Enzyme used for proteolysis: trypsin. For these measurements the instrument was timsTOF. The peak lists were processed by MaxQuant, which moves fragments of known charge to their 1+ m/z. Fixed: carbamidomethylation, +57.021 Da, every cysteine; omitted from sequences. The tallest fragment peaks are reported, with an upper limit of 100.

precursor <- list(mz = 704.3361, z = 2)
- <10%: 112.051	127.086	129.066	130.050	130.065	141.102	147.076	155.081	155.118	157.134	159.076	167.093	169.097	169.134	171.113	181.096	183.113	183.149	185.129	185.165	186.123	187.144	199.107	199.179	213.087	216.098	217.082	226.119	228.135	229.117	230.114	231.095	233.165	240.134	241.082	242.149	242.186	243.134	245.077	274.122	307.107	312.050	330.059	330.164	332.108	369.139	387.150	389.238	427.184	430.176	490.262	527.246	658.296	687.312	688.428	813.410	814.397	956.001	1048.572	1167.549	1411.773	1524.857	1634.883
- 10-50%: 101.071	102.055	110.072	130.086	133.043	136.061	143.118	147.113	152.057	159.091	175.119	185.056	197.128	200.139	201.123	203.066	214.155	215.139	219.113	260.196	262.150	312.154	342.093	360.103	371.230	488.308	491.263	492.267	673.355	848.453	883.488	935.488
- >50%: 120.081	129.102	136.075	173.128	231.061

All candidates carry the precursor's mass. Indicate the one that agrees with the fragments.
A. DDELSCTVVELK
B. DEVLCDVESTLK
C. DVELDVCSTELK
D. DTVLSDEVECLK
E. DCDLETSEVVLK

Candidate A: DDELSCTVVELK. Matched b and y ions by option: 10 for A, 3 for B, 3 for C, 3 for D and 2 for E.

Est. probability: 99%
Peak identities:
  129.102 y(1)-H2O
  231.061 b(2)
  360.103 b(3)
  935.488 y(8)
  147.113 y(1)
  102.055 immonium E
  203.066 a(2)
  130.086 y(1)-NH3
  260.196 y(2)
  133.043 immonium C(cam)
  848.453 y(7)
  342.093 b(3)-H2O
  371.230 y(3)-H2O
  488.308 y(4)
  312.154 ELS-H2O internal
  389.238 y(3)
  688.428 y(6)
  1048.572 y(9)
  332.108 a(3)
  242.186 y(2)-H2O
  330.164 ELS internal